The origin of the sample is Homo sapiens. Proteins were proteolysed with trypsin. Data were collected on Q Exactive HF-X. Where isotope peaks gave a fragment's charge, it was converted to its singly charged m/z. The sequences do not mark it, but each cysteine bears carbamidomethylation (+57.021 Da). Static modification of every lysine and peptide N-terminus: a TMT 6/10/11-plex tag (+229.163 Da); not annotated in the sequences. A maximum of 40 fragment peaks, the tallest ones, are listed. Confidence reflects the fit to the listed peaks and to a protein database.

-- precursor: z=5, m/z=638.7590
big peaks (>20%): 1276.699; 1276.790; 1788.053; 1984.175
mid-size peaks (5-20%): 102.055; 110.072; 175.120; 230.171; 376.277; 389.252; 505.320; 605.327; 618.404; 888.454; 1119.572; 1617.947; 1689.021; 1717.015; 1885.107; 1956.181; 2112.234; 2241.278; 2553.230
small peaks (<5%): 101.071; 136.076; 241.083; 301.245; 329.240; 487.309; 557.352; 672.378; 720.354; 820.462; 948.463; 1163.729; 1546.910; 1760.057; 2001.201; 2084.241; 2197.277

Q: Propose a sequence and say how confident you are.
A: ETDQKKEAVAPVQEESDLEK 99%

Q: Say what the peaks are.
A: imm Q = 101.071 | imm E = 102.055 | cleaved tag = 230.171 | y1 = 376.277 | y2-18 = 487.309 | y2 = 505.320 | y3 = 618.404 | y5 = 820.462 | b7 = 1546.910 | b8 = 1617.947 | a9 = 1689.021 | b9 = 1717.015 | a10 = 1760.057 | b10 = 1788.053 | b11 = 1885.107 | a12 = 1956.181 | b12 = 1984.175 | a13 = 2084.241 | b13 = 2112.234 | b14 = 2241.278

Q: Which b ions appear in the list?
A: b7, b8, b9, b10, b11, b12, b13 and b14.

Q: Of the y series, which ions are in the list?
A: y1, y2, y3 and y5.